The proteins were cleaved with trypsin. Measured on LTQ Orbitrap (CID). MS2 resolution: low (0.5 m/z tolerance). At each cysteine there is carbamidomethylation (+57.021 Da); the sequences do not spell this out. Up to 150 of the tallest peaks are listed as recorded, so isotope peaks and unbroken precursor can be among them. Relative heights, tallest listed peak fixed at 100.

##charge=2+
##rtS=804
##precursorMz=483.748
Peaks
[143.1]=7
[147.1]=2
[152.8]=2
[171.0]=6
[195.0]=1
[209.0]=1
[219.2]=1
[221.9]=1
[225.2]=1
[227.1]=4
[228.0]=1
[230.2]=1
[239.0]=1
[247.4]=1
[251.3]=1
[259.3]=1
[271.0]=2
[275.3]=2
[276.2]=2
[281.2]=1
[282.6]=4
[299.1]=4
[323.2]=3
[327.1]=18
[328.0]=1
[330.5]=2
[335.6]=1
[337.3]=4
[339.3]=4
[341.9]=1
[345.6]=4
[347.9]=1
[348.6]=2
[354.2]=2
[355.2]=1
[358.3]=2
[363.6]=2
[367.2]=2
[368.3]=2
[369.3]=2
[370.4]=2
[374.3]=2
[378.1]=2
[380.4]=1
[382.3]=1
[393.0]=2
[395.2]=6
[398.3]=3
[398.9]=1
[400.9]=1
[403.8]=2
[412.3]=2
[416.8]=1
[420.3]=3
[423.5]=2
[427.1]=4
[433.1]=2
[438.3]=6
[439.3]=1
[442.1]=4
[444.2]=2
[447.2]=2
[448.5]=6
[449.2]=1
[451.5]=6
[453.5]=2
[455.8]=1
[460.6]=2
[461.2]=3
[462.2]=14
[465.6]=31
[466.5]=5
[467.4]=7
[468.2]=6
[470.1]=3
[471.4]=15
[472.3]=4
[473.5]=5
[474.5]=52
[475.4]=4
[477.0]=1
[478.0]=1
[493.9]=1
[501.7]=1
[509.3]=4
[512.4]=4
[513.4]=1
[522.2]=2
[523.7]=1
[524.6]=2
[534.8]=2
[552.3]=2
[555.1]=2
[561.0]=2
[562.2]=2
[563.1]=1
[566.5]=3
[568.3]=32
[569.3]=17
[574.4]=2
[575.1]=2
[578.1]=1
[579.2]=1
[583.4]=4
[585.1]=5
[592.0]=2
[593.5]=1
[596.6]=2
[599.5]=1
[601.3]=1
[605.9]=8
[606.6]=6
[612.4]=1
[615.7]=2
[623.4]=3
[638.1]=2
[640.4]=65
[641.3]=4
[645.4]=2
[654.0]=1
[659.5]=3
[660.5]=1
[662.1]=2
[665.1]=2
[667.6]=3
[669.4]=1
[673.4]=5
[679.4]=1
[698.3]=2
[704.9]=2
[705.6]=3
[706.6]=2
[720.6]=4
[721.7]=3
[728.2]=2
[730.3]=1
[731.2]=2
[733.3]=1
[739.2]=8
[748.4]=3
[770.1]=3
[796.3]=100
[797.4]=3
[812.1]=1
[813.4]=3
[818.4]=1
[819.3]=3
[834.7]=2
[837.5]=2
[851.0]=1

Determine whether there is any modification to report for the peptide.
No.

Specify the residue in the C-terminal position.
K, that is, lysine.

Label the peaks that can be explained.
147.1 [y1 +K]; 420.3 [y4 +DAS]; 640.4 [y6 +GY]; 739.2 [y7 +V]; 796.3 [y8 +G]; 171.0 [b2 +AV]; 327.1 [b4 +GV]; 143.1 [a2]; 474.5 [prec-H2O++]; 641.3 [y6 iso1]; 797.4 [y8 iso1]

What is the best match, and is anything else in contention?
{"AVGVGYDASK": 0.99}

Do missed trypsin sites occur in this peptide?
Zero.

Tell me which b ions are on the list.
b2 and b4.

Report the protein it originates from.
Chaperonin GroEL (groL, A0A1F2PEH1, Acetobacterium wieringae), residues 472 to 481.

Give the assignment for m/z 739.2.
That peak, m/z 739.2, is y7: the last 7 residues (VGYDASK), charge 1+.